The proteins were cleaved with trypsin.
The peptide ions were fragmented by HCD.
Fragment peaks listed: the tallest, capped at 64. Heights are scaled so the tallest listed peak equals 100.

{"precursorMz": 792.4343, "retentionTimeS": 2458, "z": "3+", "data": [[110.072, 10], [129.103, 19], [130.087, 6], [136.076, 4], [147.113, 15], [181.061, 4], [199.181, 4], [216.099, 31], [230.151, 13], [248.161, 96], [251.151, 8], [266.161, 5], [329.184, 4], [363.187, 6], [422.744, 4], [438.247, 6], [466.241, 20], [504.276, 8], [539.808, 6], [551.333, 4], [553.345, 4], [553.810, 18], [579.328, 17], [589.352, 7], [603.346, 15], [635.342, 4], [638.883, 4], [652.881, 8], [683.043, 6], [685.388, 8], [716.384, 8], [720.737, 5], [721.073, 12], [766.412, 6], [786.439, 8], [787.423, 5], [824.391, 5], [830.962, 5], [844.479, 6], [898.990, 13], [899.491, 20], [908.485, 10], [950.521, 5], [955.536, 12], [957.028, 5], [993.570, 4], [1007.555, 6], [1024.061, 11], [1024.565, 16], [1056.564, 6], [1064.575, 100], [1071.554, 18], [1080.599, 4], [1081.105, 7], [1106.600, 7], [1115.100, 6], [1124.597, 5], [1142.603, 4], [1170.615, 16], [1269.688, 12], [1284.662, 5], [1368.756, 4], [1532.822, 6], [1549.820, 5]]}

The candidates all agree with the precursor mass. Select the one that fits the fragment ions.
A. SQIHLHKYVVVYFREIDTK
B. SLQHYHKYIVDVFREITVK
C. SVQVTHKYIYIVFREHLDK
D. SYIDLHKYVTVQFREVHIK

A, which is SQIHLHKYVVVYFREIDTK. Tally of matched b and y ions: 30 for A, 13 for B, 3 for C and 2 for D.

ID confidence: 99%
Identified fragments: 1064.575 is b17²⁺, 248.161 is y2, 216.099 is b2, 899.491 is y14²⁺ M+1, 466.241 is b4, 129.103 is y1-H2O, 1071.554 is y8, 553.810 is b9²⁺, 579.328 is b5, 1024.565 is y16²⁺ M+1, 1170.615 is y9, 147.113 is y1, 603.346 is b10²⁺, 898.990 is y14²⁺, 230.151 is y2-H2O, 1269.688 is y10, 955.536 is y15²⁺, 1024.061 is y16²⁺, 908.485 is y7, 110.072 is imm H, 786.439 is precursor-H2O³⁺, 652.881 is b11²⁺, 504.276 is b8²⁺, 716.384 is b6, 251.151 is internal IH, 1081.105 is y17²⁺ M+1, 1106.600 is b9, 844.479 is b7, 130.087 is y1-NH3, 683.043 is y16³⁺, 1007.555 is b8, 438.247 is a4, 1115.100 is b18²⁺, 766.412 is y12²⁺, 363.187 is y3, 266.161 is internal HK, 950.521 is b15²⁺, 720.737 is y17³⁺, 551.333 is a5, 329.184 is b3, 1080.599 is y17²⁺, 136.076 is imm Y, 422.744 is b7²⁺, 635.342 is y10²⁺, 1368.756 is y11